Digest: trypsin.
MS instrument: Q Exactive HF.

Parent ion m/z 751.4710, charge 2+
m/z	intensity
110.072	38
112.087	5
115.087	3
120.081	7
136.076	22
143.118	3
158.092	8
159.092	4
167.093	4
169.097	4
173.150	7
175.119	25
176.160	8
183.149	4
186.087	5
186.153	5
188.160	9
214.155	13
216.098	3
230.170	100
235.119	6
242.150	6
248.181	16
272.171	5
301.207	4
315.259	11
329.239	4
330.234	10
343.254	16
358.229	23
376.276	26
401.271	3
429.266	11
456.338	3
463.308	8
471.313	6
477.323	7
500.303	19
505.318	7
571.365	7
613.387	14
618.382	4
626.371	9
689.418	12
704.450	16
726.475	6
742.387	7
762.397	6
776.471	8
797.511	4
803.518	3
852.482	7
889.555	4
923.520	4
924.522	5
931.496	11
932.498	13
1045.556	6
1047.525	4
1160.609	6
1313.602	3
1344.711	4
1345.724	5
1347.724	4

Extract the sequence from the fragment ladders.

Precursor at m/z 751.4710 and 2+, hence neutral mass 1500.927 Da.

y fragments, read from the C-terminus, starting with one water and one proton (19.018):
y1 376.276: +357.258 = K(+229.16)
y2 505.318: +129.042 = E
y? 776.471: +271.153 = a gap, left open
y? 889.555: +113.084 = L/I
From the final y ion to the full peptide (MH+): 612.38 = a gap, left open

We read the b series from the N-terminus, starting from a proton (1.007):
b1 358.229: +357.222 = Q with the terminal +229.16
b2 429.266: +71.037 = A
b3 500.303: +71.037 = A
b4 613.387: +113.084 = L/I
b5 726.475: +113.088 = L/I
b6 797.511: +71.036 = A

Joining the ladders at b 797.511 and y 505.318: 200.11 = perhaps L/I + S, or T + V (order unknown)

So far the sequence reads [TMT6plex]-QAALLA<gap 200.11>EK[TMT6plex], with masses in place of the unread parts. Each L may be isoleucine.

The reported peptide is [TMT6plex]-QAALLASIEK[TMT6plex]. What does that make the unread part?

SI weighs 200.116, for the gap of 200.11.
Its calculated mass is 1500.928 Da, and the precursor gives 1500.927.

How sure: very strong, 99%
Assignments:
ion	m/z
y1	376.28
y2	505.32
y5	776.47
y6	889.56
b1	358.23
b2	429.27
b3	500.30
b4	613.39
b5	726.48
b6	797.51
a1	330.23
a2	401.27
intact tag	230.17